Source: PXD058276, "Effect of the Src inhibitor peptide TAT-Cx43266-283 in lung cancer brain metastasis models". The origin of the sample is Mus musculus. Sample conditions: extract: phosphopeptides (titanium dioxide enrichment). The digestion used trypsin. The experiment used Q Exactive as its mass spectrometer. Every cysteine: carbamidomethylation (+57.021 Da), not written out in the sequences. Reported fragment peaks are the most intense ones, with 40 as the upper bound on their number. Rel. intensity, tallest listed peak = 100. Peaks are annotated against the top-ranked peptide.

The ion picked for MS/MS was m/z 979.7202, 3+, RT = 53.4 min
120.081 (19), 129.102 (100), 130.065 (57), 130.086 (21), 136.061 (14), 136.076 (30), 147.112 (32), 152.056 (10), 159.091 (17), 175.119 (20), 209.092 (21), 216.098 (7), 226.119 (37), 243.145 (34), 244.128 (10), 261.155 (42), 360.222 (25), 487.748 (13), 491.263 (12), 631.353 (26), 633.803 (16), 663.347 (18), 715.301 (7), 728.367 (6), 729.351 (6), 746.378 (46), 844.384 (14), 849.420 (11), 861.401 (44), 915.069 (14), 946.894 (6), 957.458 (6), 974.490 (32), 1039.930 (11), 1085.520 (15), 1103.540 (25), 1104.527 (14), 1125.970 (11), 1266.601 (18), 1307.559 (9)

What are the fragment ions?
120.081	imm(F)
129.102	y1-H2O
130.086	y1-NH3
136.076	imm(Y)
147.112	y1
159.091	imm(W)
216.098	int(NT)
226.119	b2-NH3
243.145	b2
244.128	y2-NH3
261.155	y2
360.222	y3
487.748	y8++
491.263	b4
631.353	y5
633.803	y10++
663.347	b6
728.367	y6-H2O
729.351	y6-NH3
746.378	y6
844.384	y7-NH3
849.420	b7
861.401	y7
957.458	y8-NH3
974.490	y8
1085.520	y9-H2O
1103.540	y9
1266.601	y10

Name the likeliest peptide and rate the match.
KNTFTAWS[Phospho]EEDS[Phospho]DYEIDDRDVNK (98%)

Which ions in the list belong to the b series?
b2, b4, b6 and b7.

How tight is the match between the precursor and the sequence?
Using the theoretical m/z of 979.7215, one obtains an error of -1.3 ppm.